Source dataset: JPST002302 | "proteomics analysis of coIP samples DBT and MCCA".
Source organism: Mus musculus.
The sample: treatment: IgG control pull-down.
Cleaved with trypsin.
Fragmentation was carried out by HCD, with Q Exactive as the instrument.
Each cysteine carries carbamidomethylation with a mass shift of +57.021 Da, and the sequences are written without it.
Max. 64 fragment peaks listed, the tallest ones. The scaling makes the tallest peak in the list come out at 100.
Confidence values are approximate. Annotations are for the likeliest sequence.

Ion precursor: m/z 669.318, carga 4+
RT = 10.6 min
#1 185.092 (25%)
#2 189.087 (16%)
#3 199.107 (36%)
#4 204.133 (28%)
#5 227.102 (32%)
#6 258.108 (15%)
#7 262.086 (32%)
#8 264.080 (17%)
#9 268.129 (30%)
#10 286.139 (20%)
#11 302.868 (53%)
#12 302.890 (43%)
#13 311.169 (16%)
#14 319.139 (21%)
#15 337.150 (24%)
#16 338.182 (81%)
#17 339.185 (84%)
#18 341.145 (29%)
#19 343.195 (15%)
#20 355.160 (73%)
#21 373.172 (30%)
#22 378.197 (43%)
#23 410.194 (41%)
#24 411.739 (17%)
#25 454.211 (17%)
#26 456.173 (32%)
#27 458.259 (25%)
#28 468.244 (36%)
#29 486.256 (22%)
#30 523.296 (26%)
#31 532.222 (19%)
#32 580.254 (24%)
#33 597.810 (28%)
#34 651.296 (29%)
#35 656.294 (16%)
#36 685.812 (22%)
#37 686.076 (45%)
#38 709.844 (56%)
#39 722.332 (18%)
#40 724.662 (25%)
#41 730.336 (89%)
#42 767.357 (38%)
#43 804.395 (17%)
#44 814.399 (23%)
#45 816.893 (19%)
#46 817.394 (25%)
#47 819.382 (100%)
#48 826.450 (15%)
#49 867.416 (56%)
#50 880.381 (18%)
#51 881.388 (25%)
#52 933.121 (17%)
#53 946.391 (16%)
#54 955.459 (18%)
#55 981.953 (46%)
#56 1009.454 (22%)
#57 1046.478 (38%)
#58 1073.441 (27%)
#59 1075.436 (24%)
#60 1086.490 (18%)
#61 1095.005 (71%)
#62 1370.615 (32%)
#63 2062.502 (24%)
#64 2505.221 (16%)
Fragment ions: 204.133 y(2) +GK, 378.197 y(4) +SS, 580.254 y(6) +SD, 651.296 y(7) +A, 722.332 y(8) +A, 819.382 y(9) +P, 410.194 y(9)²⁺, 709.844 y(14)²⁺, 767.357 y(15)²⁺ +D, 816.893 y(16)²⁺ +V, 867.416 y(17)²⁺ +T, 981.953 y(19)²⁺ +ND, 1046.478 y(20)²⁺ +E, 1095.005 y(21)²⁺ +P, 730.336 y(21)³⁺, 185.092 b(2) +PS, 286.139 b(3) +T, 373.172 b(4) +S, 486.256 b(5) +I, 1086.490 y(21)-NH3²⁺, 268.129 b(3)-H2O, 355.160 b(4)-H2O, 468.244 b(5)-H2O, 458.259 a(5), 189.087 int(ST), 199.107 int(PE-CO), 227.102 int(PE), 341.145 int(PEN), 456.173 int(PEND), 817.394 y(16)²⁺ isotope
Leading candidate: PSTSIPENDTVDGREEKPAASDSSGK [99%]
Modifications: none
Elemental formula: C108H176N32O47
Intensity explained: 56%
Bond coverage: 16 of 25
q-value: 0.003
Organism: Mus musculus
Measured neutral mass: 2673.243 Da
Termini: one end was not made by the enzyme
Order not fixed by the main ion series: P1-S2, N8-D9, G13-K17, S21-D22, G25-K26